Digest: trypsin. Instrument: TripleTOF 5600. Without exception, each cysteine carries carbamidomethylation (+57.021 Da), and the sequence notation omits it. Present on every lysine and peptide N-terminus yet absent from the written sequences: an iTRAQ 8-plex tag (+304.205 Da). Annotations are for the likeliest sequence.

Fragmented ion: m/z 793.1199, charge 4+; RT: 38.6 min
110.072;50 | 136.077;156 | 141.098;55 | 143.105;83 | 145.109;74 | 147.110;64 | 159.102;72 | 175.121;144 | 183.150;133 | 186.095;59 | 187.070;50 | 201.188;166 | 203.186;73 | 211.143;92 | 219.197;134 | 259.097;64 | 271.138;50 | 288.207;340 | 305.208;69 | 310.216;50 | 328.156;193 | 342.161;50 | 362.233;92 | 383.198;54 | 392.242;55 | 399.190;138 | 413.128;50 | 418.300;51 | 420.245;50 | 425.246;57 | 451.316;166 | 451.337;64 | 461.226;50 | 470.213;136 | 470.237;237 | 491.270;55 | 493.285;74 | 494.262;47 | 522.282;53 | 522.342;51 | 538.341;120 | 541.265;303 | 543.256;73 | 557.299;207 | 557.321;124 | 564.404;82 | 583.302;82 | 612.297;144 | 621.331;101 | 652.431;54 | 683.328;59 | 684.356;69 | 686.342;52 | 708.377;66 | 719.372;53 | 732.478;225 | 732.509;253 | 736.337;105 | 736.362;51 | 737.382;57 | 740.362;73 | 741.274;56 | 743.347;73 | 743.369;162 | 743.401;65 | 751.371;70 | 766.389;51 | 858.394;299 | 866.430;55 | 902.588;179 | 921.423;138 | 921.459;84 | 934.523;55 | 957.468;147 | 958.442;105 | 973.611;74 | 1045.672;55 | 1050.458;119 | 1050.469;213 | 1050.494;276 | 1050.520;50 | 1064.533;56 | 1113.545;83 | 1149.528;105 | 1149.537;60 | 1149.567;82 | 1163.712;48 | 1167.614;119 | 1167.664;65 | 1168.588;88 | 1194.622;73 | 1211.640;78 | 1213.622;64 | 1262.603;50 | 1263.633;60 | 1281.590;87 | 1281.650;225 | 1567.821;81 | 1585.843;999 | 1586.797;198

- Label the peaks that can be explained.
  175.12 y1
288.21 y2
557.30 y5
686.34 y6
743.37 y7
858.39 y8
957.47 y9
1167.61 y11
362.23 b1
621.33 b3
736.36 b4
921.42 b6
1050.49 b7
1149.54 b8
470.24 y9-H2O 2+
1149.57 y11-H2O
136.08 imm(Y)

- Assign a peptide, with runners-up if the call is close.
  GMQDGQEVLFYEDGEPIVDGEPGDLR
Confidence in the match: confident, 99%

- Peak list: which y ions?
  y1, y2, y5, y6, y7, y8, y9 and y11.

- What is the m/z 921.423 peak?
  The peak at m/z 921.423 is the ion b6, which here means the first 6 residues (GMQDGQ), charge 1+.